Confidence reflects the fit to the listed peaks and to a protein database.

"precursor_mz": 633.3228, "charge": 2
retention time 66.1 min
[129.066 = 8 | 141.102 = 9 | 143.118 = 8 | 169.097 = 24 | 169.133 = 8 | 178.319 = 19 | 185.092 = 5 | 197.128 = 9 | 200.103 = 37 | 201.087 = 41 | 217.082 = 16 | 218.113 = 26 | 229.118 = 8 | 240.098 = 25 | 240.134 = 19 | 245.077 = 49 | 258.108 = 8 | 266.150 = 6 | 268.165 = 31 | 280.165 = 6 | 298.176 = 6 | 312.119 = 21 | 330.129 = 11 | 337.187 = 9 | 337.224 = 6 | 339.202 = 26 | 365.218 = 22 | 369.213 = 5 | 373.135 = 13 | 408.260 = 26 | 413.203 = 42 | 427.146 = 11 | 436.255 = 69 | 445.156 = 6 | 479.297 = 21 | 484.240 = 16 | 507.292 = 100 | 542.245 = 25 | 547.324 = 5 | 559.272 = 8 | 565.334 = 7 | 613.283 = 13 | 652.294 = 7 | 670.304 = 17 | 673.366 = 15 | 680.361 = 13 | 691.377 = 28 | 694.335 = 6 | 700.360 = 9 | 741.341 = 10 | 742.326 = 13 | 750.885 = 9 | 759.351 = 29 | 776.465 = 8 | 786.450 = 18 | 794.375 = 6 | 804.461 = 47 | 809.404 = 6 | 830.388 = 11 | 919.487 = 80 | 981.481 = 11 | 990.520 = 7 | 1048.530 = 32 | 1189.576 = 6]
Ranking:
* APAPVAPSIDEQA - 99%
Modifications: none
Chemical formula: C55H88N14O20
Calculated mass: 1264.6299 Da
Error: +0.9 ppm
Share of listed intensity explained: 84%
Backbone bonds with an ion: 9 of 12
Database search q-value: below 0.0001
Identified fragments:
141.102 a2
169.097 b2
169.133 int PV-CO
185.092 int PS
197.128 int PV
200.103 y2-H2O
201.087 y2-NH3
217.082 int DE-CO
218.113 y2
229.118 int ID
240.098 int EQ-H2O
240.134 b3
245.077 int DE
258.108 int EQ
266.150 int PAP
268.165 int APV
280.165 int PSI-H2O
298.176 int PSI
330.129 y3-NH3
337.187 b4
339.202 int APVA
365.218 int PAPV
369.213 int APSI
373.135 int DEQ
408.260 a5
413.203 int PSID
436.255 b5
445.156 y4-NH3
479.297 a6
507.292 b6
542.245 int PSIDE
565.334 int PVAPSI
670.304 int PSIDEQ
673.366 b8-H2O
691.377 b8
741.341 y7-H2O
742.326 y7-NH3
759.351 y7
776.465 a9
786.450 b9-H2O
804.461 b9
830.388 y8
919.487 b10
1048.530 b11

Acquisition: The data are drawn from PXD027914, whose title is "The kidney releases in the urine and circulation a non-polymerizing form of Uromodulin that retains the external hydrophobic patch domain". Sample conditions: organism: Homo sapiens; method: Orbitrap Fusion Lumos, trypsin digest, EThcD. Proteolytic enzyme: trypsin. Fragmented by HCD.